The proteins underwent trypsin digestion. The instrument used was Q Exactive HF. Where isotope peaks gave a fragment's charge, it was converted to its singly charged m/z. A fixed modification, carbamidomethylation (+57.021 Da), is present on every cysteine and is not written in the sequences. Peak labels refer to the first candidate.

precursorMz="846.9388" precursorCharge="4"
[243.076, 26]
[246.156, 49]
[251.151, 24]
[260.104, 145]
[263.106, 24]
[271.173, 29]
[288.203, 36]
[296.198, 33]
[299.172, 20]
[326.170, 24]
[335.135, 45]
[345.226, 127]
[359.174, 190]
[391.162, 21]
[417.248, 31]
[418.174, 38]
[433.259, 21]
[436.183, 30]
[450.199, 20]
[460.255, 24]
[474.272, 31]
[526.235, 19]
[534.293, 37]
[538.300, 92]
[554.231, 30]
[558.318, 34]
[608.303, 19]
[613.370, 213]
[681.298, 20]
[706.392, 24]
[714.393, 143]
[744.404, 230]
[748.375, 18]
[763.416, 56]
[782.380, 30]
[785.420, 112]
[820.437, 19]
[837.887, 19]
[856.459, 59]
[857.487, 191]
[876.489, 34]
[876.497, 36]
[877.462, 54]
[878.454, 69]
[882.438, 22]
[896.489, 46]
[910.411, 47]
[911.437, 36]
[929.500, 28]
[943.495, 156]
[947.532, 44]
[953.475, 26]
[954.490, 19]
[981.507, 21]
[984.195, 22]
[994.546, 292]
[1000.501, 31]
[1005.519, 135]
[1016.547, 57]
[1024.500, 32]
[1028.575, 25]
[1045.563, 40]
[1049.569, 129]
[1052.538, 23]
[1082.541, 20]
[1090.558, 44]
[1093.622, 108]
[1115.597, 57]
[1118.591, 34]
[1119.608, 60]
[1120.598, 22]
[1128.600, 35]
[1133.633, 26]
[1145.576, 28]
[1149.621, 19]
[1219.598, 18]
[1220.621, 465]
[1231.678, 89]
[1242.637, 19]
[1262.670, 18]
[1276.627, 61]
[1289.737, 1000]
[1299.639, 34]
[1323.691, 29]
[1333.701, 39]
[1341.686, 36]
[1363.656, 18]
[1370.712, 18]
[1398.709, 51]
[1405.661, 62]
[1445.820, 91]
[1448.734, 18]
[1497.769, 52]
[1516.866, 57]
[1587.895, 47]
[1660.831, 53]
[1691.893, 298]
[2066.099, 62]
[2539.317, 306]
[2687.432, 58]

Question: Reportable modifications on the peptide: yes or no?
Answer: No reportable modification.

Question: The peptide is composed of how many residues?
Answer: Number of residues: 32.

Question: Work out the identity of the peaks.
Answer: 288.203 [y2], 345.226 [y3], 460.255 [y4], 744.404 [y7], 857.487 [y8], 994.546 [y9], 1093.622 [y10], 1289.737 [y12], 1445.820 [y14], 1516.866 [y15], 1587.895 [y16], 820.437 [y24^3], 2687.432 [y26], 896.489 [y26^3], 929.500 [y27^3], 335.135 [b3], 436.183 [b4], 1082.541 [b9], 271.173 [y2-17], 538.300 [y10-18^2], 418.174 [b4-18], 681.298 [b6-17], 1219.598 [b11-17], 296.198 [internal VPV], 299.172 [internal LGQ], 433.259 [internal PVVH]

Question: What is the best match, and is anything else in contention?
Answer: YGNTYVIDRPGLDDAFAAGVPVVHLGQVDGIR (confident)

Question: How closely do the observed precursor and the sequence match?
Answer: The error is 0.0 ppm, given a calculated m/z of 846.9388.

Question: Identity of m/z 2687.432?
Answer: Ion y26 is the peak at m/z 2687.432: the last 26 residues (IDRPGLDDAFAAGVPVVHLGQVDGIR), charge 1+.

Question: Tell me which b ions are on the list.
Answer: b3, b4 and b9.

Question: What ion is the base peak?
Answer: Ion y12 is the peak at m/z 1289.737: the last 12 residues (PVVHLGQVDGIR), charge 1+.